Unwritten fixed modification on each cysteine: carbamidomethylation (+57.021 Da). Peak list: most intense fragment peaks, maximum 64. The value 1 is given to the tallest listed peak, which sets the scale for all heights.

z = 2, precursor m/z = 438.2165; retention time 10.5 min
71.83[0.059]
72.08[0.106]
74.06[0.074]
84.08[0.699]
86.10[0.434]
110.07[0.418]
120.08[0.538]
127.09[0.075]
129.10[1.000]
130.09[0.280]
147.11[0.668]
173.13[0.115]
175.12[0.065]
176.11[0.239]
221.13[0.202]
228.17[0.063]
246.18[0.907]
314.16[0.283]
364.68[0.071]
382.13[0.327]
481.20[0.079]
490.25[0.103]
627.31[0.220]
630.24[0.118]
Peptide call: FTHEDVK, probability 99%
Precursor mass error: -0.0 ppm | Explained intensity: 85% | Bonds covered: 5 of 6 | From protein: Eukaryotic translation initiation factor 5 (A0A7M7QHD9) | Organism: Nasonia vitripennis | Measured neutral mass: 874.418 Da | Stretches of unproven order: E4-D5
Marked peaks: 72.08 imm V, 74.06 imm T, 84.08 imm K-NH3, 110.07 imm H, 120.08 imm F, 129.10 y1-H2O+, 130.09 y1-NH3+, 147.11 y1+, 221.13 a2+, 228.17 y2-H2O+, 246.18 y2+, 314.16 y5++, 364.68 y6++, 382.13 HED internal, 490.25 y4+, 627.31 y5+, 630.24 b5+

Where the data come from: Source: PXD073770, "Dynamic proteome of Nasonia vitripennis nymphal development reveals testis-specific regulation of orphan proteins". The sample is from Nasonia vitripennis. The protease used was trypsin. The spectra were recorded on Q Exactive HF.